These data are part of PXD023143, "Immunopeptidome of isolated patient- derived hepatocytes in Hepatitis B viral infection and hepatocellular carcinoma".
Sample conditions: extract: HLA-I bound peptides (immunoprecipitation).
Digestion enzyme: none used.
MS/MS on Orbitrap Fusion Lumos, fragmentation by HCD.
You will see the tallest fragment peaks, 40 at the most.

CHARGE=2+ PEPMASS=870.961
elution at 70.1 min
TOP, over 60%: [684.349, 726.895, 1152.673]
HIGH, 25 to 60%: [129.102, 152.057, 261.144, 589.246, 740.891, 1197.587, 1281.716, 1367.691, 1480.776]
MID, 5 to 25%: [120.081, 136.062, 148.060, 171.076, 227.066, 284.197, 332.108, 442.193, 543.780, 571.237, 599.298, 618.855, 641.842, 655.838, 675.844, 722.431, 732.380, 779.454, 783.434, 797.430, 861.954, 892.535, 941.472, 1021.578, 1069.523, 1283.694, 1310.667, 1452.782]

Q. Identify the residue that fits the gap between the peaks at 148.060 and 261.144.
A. Gap: 113.084 | Match: leucine or isoleucine (L/I) | Residue mass: 113.084

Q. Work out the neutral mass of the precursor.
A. Neutral mass: 1739.907 Da; formula: (m/z − 1.00728) × 2.

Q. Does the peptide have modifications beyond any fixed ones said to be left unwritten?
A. Reportable modification: yes; acetylation on the N-terminus.

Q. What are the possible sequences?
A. [Acetyl]-SDSKEPRVQQLGLLE, almost certain, 99%

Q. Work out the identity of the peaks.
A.
148.060 y1
227.066 b2-18
261.144 y2
284.197 internal-LGL
332.108 b3
442.193 b4-18
571.237 b5-18
589.246 b5
599.298 b10^2+
655.838 b11^2+
684.349 b12^2+
722.431 internal-PRVQQL
732.380 b13-17^2+
740.891 b13^2+
797.430 b14^2+
861.954 prec-18^2+
941.472 b8
1069.523 b9
1152.673 y10
1197.587 b10
1281.716 y11
1310.667 b11
1367.691 b12
1452.782 a13
1480.776 b13

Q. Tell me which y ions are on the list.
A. y1, y2, y10 and y11.

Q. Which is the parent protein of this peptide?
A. C-type lectin domain family 4 member M (CLEC4M, Q9H2X3), residues 2 to 16.

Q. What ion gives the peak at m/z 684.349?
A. Ion: b12^2+. m/z: 684.349. Corresponds to the first 12 residues (SDSKEPRVQQLG), charge 2+.

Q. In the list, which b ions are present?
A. b3, b5, b8, b9, b10, b11, b12, b13 and b14.